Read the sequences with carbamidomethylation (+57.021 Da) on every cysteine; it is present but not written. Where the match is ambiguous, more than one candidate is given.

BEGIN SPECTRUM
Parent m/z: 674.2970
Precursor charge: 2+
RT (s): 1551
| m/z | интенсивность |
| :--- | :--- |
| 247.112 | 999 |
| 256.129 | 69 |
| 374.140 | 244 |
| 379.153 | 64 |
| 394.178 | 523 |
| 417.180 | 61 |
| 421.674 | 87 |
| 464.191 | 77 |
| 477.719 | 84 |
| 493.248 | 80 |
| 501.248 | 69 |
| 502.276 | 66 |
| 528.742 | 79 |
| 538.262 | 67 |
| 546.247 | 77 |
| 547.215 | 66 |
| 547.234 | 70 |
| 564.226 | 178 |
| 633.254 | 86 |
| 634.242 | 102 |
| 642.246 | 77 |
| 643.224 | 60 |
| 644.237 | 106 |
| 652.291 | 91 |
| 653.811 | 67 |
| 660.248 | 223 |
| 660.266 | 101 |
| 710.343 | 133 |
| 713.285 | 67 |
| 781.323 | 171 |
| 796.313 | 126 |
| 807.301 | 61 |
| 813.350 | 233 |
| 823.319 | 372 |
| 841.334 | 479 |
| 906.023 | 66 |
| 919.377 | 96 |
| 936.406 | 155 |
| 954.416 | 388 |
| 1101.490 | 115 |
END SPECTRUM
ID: EDFATNYIFPM
ID confidence: moderate
Measured neutral mass: 1346.579 Da
Labelled peaks: [(247.112, "y2"), (394.178, "y3"), (841.334, "b7"), (954.416, "b8"), (823.319, "b7-H2O"), (374.140, "b3-H2O"), (564.226, "b5"), (936.406, "b8-H2O"), (1101.490, "b9"), (660.266, "b6-H2O"), (538.262, "NYIF internal")]

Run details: Biological source: Akkermansia muciniphila ATCC BAA-835. Recorded for this sample: strain: ATCC BAA-835; treatment: monoculture; medium: BHI base medium; material: cell pellet; time: 24 h. Proteins were digested with trypsin. Analysis was carried out on timsTOF Pro.